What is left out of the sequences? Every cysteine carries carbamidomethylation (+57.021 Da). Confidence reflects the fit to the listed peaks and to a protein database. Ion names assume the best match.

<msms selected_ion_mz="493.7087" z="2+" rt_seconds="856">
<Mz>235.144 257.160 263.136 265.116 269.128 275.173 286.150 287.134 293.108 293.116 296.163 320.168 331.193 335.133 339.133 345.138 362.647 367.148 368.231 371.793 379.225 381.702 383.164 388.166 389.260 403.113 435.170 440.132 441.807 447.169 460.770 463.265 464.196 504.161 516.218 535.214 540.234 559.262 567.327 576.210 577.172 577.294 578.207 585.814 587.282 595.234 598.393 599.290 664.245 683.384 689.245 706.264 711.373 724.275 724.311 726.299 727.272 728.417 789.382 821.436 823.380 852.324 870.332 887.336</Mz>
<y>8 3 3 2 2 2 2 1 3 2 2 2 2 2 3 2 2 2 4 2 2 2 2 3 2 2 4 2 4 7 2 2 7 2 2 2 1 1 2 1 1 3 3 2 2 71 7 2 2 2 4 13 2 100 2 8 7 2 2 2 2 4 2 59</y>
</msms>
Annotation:
a_2: 235.14
b_2: 263.14
int. YE-CO: 265.12
y_2-H2O: 286.15
y_2-NH3: 287.13
int. YE: 293.12
y_5(2+): 362.65
y_6-H2O(2+): 435.17
y_3-NH3: 447.17
y_3: 464.20
y_4-NH3: 578.21
y_4: 595.23
y_5-H2O: 706.26
y_5: 724.28
y_6: 887.34
Candidate peptides:
1. VYEMCER - high
Mods: only the fixed ones; Calculated mass: 985.3997 Da; Error: +3.1 ppm; Matched intensity: 71%; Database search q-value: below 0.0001; Protein match: DNA-binding response regulator (BruAb1_0134, Q57FN7); Species: Brucella abortus; Precursor neutral mass: 985.403 Da; Order not fixed by the main ion series: C5-R7

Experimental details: Sample organism: Brucella abortus. Recorded for this sample: material: cell lysate; extract: Strep-tag affinity pull-down of MpcA (MagStrep XT beads). The peptides come from proteins digested with trypsin. Acquisition instrument: timsTOF Pro.